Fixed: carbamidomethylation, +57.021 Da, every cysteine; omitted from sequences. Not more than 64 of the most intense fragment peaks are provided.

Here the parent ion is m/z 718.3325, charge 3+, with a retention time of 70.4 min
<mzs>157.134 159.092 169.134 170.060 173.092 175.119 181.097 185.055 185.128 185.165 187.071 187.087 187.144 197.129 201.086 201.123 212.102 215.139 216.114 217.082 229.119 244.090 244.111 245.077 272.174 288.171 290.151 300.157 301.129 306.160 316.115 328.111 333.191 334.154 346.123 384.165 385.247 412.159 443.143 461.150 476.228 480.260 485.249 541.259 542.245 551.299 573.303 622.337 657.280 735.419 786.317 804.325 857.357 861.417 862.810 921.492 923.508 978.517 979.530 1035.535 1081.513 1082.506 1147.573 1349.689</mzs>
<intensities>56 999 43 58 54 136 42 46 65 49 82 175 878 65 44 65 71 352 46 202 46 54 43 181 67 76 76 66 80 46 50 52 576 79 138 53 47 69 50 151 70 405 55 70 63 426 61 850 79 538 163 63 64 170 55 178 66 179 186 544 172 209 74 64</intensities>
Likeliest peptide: TLTDEDEADQGGWLAAFWK
Est. probability: 0.99
Lower-ranked matches: n/a
Modifications: none | Molecular formula: C97H137N23O33 | Bond coverage: 10 of 18 | Organism: Homo sapiens | Order not fixed by the main ion series: T1-L2, T3-E7, A8-Q10, W18-K19
Assignments:
y_2: 333.191
y_3: 480.260
y_4: 551.299
y_5: 622.337
y_6: 735.419
y_7: 921.492
y_8: 978.517
y_9: 1035.535
b_2: 215.139
b_7: 804.325
b_2-18: 197.129
b_5-18: 542.245
b_6-18: 657.280
b_7-18: 786.317
b_8-18: 857.357
a_2: 187.144
internal LA-28: 157.134
internal EA-28: 173.092
internal LA: 185.128
internal AD: 187.071
internal EA: 201.086
internal TD: 217.082
internal DQ: 244.090
internal DE: 245.077
internal AAF: 290.151
internal GGW: 301.129
internal FW-28: 306.160
internal DEA: 316.115
internal TDE-18: 328.111
internal FW: 334.154
internal TDE: 346.123
internal TDED: 461.150
internal AAFW: 476.228
Imm-W: 159.092

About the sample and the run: Species: Homo sapiens. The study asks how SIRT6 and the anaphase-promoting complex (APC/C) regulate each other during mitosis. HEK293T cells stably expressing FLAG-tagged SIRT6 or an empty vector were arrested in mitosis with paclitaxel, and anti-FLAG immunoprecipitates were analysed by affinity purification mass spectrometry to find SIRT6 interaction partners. The digestion used trypsin. Acquisition details: instrument Q Exactive HF, fragmentation HCD.